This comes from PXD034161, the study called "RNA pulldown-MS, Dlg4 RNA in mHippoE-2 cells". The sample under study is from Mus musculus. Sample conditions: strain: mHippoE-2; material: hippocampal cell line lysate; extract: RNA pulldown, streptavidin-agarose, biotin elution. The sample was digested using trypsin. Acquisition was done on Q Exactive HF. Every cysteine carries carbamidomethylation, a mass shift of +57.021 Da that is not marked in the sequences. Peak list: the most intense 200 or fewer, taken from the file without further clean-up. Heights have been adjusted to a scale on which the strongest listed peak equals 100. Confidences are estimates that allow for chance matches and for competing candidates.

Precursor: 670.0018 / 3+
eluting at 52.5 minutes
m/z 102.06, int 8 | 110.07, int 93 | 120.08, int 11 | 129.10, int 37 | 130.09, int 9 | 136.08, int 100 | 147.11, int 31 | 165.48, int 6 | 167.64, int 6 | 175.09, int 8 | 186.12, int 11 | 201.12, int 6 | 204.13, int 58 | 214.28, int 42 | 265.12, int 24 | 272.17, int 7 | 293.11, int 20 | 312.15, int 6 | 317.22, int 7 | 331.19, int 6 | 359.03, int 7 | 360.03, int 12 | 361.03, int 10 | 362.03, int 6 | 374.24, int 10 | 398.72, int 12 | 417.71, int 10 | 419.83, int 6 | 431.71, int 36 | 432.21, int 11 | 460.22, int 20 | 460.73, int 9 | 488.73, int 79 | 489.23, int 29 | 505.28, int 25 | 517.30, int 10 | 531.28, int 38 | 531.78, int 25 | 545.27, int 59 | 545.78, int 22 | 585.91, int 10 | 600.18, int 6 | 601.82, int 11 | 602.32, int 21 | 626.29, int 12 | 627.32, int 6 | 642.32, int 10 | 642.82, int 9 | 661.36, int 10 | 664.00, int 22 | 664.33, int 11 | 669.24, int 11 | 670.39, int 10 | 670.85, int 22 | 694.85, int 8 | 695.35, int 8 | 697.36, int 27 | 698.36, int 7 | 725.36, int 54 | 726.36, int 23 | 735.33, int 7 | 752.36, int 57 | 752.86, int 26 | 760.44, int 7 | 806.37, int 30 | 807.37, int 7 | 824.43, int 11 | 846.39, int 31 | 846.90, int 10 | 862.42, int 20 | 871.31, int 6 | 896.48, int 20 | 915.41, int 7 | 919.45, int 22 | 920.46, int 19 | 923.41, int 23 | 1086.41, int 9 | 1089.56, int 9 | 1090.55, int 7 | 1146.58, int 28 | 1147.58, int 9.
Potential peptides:
1) ERPENVHGGILADDMGLGK, 0.99
PTMs: none | Calculated mass: 2006.9844 Da | Precursor error: -0.4 ppm | Share of listed intensity explained: 62% | Cleavages seen: 14 of 18 | Observed mass: 2006.984 Da | Order not shown by the fragments: E1-N5
Interpreted peaks: a1 102.06; immonium H 110.07; y1-18 129.10; y1-17 130.09; y1 147.11; y2-18 186.12; y2 204.13; y3 317.22; y4 374.24; b7(2+) 431.71; b7(2+) 13C 432.21; b8(2+) 460.22; b8(2+) 13C 460.73; b9(2+) 488.73; b9(2+) 13C 489.23; y5 505.28; b10(2+) 545.27; b10(2+) 13C 545.78; b11(2+) 601.82; b5 626.29; y13(2+) 642.32; y13(2+) 13C 642.82; precursor-18(3+) 664.00; precursor-18(3+) 13C 664.33; b13(2+) 694.85; b13(2+) 13C 695.35; a6 697.36; a6 13C 698.36; b6 725.36; b6 13C 726.36; y7 735.33; b14(2+) 752.36; b14(2+) 13C 752.86; y8 806.37; y8 13C 807.37; b16(2+) 846.39; b16(2+) 13C 846.90; b7 862.42; y12 1146.58; y12 13C 1147.58